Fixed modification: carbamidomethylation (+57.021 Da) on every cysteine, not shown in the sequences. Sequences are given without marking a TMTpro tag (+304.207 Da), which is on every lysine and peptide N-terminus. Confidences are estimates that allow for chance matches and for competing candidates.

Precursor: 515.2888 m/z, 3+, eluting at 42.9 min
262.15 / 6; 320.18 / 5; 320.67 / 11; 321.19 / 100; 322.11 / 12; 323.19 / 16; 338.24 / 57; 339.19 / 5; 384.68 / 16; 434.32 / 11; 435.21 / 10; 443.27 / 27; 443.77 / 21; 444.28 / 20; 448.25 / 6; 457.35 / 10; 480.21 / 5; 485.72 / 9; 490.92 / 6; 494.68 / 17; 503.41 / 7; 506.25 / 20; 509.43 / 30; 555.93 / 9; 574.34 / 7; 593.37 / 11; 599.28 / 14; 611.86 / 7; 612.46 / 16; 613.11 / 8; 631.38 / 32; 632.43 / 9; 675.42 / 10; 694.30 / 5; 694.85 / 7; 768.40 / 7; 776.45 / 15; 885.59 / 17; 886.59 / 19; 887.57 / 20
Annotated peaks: {"574.34": "y6", "631.38": "y7 +G", "768.40": "y8 +H", "384.68": "y8++", "434.32": "b1 +E", "675.42": "b3 +LQ", "338.24": "b3++", "776.45": "b4 +T", "457.35": "b5++ +H", "485.72": "b6++ +G", "593.37": "b9++ +SAG", "555.93": "y11++ or b8-H2O++", "509.43": "p-H2O+++", "632.43": "y7 iso1"}
Best candidate: ELQTHGSAGLAR 99%
Elemental formula: C59[13C]7H111N19[15N]2O21
Theoretical neutral mass: 1542.8439 Da
Precursor mass error: +0.4 ppm
Backbone bonds with an ion: 6 of 11
From protein: Dihydrofolate reductase (KY5_6616, A0A291QJJ3)
Position in protein: 127-138
Protein's organism: Streptomyces formicae
Observed mass: 1542.845 Da

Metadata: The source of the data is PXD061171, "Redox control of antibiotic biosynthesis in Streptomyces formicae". Sample organism: Streptomyces formicae. Proteins were cut into peptides with trypsin. Instrument and fragmentation method: Orbitrap Eclipse, CID. Fragment tolerance: 0.5 m/z.